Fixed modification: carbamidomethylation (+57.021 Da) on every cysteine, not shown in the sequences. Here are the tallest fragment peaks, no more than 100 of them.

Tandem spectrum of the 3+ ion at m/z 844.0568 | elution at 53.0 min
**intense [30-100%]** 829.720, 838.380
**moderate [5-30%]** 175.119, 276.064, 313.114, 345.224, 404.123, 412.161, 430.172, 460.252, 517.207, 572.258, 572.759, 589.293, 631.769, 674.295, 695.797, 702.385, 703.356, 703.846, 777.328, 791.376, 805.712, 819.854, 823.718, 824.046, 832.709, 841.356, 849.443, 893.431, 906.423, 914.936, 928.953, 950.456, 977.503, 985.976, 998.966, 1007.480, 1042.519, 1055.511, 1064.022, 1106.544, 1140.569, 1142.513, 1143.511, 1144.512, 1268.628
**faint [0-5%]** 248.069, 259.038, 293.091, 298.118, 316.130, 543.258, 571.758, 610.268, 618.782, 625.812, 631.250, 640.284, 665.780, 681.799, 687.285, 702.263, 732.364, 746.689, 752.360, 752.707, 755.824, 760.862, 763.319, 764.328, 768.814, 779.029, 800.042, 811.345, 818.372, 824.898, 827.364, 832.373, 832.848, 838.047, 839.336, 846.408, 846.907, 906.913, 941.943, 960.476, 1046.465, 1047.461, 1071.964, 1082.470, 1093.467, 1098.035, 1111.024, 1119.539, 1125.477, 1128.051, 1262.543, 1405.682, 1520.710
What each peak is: y1 +R (175.119) | y3 +AV (345.224) | y4 +D (460.252) | y5 +E (589.293) | y6 +L (702.385) | y7 +F (849.443) | y8 +Q (977.503) | y9 +Y (1140.569) | y10 +Q (1268.628) | y11 +H (1405.682) | y12 +D (1520.710) | y12^2+ (760.862) | y13^2+ +K(carb) (846.408) | y14^2+ +H (914.936) | y15^2+ +A (950.456) | y16^2+ +N (1007.480) | y17^2+ +L (1064.022) | y18^2+ +Q (1128.051) | y19^3+ +C (805.712) | b2 +DC (276.064) | b3 +Q (404.123) | b4 +L (517.207) | b5 +N (631.250) | b7 +AH (839.336) | b9 +K(carb)D (1125.477) | b10 +H (1262.543) | b10^2+ (631.769) | b11^2+ +Q (695.797) | b12^2+ +Y (777.328) | b13^2+ +Q (841.356) | b17^2+ (1093.467) | y8-17 (960.476) | y10-18^2+ (625.812) | y14-17^2+ (906.423) | y15-17^2+ (941.943) | y16-17^2+ (998.966) | y17-17^2+ (1055.511) | y18-17^2+ (1119.539) | b11-17^2+ (687.285) | b12-17^2+ (768.814) | b13-17^2+ (832.848) | a2 (248.069) | a7 (811.345) | precursor-18^3+ (838.047) | precursor-17^3+ (838.380) | y13^2+ M+1 (846.907)
Candidate: DCQLNAHK(carb)DHQYQFLEDAVR [high]
Formula: C107H160N34O36S
Calculated monoisotopic mass: 2529.1455 Da
Cleavages seen: 18 of 19
Protein's organism: Homo sapiens

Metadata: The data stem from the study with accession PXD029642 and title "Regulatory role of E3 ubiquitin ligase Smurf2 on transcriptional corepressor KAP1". The sample comes from Homo sapiens. The digest was prepared with trypsin. Instrument and fragmentation method: Q Exactive, HCD.